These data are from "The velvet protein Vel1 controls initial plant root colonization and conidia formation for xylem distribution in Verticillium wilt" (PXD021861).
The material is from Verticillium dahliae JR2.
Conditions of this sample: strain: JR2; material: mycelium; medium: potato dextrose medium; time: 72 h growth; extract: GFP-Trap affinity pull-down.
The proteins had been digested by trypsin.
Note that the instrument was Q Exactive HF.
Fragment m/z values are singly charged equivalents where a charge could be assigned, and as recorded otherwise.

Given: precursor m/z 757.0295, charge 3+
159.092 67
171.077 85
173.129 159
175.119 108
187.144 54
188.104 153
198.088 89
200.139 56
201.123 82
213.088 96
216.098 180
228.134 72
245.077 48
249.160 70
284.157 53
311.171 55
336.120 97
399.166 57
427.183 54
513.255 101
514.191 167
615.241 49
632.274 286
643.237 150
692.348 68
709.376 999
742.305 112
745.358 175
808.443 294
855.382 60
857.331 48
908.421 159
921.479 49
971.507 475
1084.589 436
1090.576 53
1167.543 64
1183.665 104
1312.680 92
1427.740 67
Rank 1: NTLDPDWDEVLYVPVHSNR
ID confidence: 90%
Modified residues: none | Elemental formula: C101H149N27O33 | Monoisotopic mass: 2268.0811 Da | Precursor mass error: -6.4 ppm
Annotation:
- 159.092: immonium W
- 175.119: y1
- 188.104: a2
- 198.088: b2-H2O
- 213.088: internal DP
- 216.098: b2
- 245.077: internal DE
- 311.171: b3-H2O
- 399.166: internal PDW
- 427.183: b4-NH3
- 513.255: y4
- 514.191: internal DPDW
- 643.237: internal PDWDE
- 692.348: y6-NH3
- 709.376: y6
- 742.305: internal PDWDEV
- 808.443: y7
- 971.507: y8
- 1084.589: y9
- 1183.665: y10
- 1427.740: y12